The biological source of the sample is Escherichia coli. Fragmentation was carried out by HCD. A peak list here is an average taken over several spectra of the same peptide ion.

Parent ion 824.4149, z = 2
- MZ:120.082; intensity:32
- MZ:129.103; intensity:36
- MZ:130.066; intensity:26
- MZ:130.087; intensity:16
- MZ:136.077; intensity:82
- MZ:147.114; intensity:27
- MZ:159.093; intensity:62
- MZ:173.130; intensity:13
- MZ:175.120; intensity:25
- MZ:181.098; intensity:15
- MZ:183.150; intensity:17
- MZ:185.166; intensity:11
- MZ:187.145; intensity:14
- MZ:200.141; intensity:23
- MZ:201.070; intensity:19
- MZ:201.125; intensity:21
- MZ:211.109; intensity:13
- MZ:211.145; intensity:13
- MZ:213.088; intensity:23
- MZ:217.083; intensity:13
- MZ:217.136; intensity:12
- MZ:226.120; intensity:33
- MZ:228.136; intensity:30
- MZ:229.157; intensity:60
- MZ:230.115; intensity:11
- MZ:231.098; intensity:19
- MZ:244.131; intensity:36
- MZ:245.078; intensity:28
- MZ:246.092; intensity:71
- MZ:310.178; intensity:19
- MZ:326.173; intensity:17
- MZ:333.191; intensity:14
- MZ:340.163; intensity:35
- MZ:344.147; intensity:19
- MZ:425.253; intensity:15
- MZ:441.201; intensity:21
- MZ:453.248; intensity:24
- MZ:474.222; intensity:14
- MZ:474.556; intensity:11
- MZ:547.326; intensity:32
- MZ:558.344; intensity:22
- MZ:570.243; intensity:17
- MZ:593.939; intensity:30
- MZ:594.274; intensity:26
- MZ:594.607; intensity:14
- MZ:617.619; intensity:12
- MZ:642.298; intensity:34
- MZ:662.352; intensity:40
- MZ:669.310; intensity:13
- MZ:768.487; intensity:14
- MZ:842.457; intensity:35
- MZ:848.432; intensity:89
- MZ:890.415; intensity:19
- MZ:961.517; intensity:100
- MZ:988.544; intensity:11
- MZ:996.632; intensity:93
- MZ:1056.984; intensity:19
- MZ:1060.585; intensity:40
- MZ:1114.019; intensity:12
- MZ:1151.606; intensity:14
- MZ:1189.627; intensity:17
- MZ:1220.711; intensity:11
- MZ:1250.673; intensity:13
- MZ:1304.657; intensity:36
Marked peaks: y1 +R (175.12), y3 +SA (333.19), y5 +TL (547.33), y6 +D (662.35), y7 +W (848.43), y8 +L (961.52), y9 +V (1060.59), y10 +E (1189.63), y11 +D (1304.66), b2 +ET (231.10), b2-H2O (213.09), b3-H2O (326.17), b4-H2O (441.20), b5-H2O (570.24), b6-H2O (669.31), internal DEV (344.15), W immonium (159.09)
Sequence: ETIDEVLWDTLSAR (99%)
Bonds covered: 10 of 13; Order taken from the database: E1-T2, T10-L11, S12-A13